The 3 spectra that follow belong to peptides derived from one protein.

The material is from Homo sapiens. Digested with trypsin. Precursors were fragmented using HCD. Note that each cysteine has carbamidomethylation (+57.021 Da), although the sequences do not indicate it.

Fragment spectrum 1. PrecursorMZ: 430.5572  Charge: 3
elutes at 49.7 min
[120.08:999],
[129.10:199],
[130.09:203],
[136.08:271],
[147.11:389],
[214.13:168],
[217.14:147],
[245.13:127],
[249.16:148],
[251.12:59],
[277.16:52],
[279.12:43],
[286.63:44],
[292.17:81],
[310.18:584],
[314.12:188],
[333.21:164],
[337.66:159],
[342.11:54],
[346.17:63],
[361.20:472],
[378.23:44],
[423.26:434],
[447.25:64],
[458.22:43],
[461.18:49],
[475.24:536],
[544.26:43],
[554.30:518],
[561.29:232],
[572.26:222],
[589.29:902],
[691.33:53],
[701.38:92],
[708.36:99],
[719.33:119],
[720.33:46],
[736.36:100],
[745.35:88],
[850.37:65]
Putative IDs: {"RGFNNFMLYK": 0.99}
Fragment assignments: imm F 120.08 | b5 589.29 | y2 310.18 | b4 475.24 | y4 554.30 | b3 361.20 | y3 423.26 | y1 147.11 | imm Y 136.08 | a5 561.29 | b5-NH3 572.26 | y1-NH3 130.09 | y1-H2O 129.10 | b2 214.13 | a3 333.21 | int LY-CO 249.16 | int ML-CO 217.14 | int ML 245.13 | b6-NH3 719.33 | b6 736.36 | a6 708.36 | y5 701.38 | y2-H2O 292.17 | b7-NH3 850.37 | a4 447.25 | int FM-CO 251.12 | int LY 277.16 | b5-NH3++ 286.63 | b4-NH3 458.22 | int FM 279.12

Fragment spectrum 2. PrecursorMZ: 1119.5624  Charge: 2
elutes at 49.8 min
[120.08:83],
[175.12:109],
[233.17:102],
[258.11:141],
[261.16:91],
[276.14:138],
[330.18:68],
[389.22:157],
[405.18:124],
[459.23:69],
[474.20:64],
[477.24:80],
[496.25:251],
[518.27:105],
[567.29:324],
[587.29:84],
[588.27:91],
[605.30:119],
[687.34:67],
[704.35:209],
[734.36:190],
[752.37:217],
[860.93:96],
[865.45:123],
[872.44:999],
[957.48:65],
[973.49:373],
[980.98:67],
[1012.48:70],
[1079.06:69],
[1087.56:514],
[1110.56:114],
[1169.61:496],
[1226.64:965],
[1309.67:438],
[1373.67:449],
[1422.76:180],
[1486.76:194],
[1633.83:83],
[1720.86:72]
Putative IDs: {"IFQESFIM[+15.9949]GPVTPAHAGTYR": 0.99}
Fragment assignments: y8 872.44 | y12 1226.64 | p-CH4SO++ 1087.56 | y11 1169.61 | y13 1373.67 | y13-CH4SO 1309.67 | y9 973.49 | y5 567.29 | y4 496.25 | b6 752.37 | y6 704.35 | y14 1486.76 | b6-H2O 734.36 | y14-CH4SO 1422.76 | b3 389.22 | int QE 258.11 | int FQ 276.14 | int FQE 405.18 | b7 865.45 | b5 605.30 | p-H2O++ 1110.56 | y1 175.12 | b4 518.27 | a2 233.17 | y16++ 860.93 | b2 261.16 | b5-NH3 588.27 | b5-H2O 587.29 | imm F 120.08 | y15 1633.83 | y16 1720.86 | b8 1012.48 | y13++ 687.34 | y18-NH3++ 980.98

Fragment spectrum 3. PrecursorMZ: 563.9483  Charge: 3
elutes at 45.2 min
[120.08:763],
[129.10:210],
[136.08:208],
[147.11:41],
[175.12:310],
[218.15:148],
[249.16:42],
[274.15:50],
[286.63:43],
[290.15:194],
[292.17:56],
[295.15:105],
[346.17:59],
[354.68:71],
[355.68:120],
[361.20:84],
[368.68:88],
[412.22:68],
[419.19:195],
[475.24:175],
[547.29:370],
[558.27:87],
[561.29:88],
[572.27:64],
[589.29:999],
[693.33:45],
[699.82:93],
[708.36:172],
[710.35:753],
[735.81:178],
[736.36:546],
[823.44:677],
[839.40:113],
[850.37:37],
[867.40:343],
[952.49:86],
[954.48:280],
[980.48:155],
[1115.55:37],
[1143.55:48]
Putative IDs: {"RGFNNFMLYKEDR": 0.99}
Fragment assignments: b5 589.29 | imm F 120.08 | y5 710.35 | y6 823.44 | b6 736.36 | y4 547.29 | b7 867.40 | y1 175.12 | y7 954.48 | imm Y 136.08 | y3 419.19 | y2 290.15 | b4 475.24 | a6 708.36 | b8 980.48 | y5++ 355.68 | a7 839.40 | b5++ 295.15 | b6++ 368.68 | a5 561.29 | p-NH3+++ 558.27 | a8 952.49 | b3 361.20 | y6++ 412.22 | b5-NH3 572.27 | int YK 292.17 | y4++ 274.15 | b9 1143.55 | y5-NH3 693.33 | b5-NH3++ 286.63 | a9 1115.55 | b7-NH3 850.37

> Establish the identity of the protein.
Killer cell immunoglobulin-like receptor 3DL2 (KIR3DL2, P43630).

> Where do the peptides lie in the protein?
RGFNNFMLYK (53-62), RGFNNFMLYKEDR (53-65), IFQESFIMGPVTPAHAGTYR (75-94).

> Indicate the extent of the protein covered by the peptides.
Out of 455 residues, 33; that is 7%.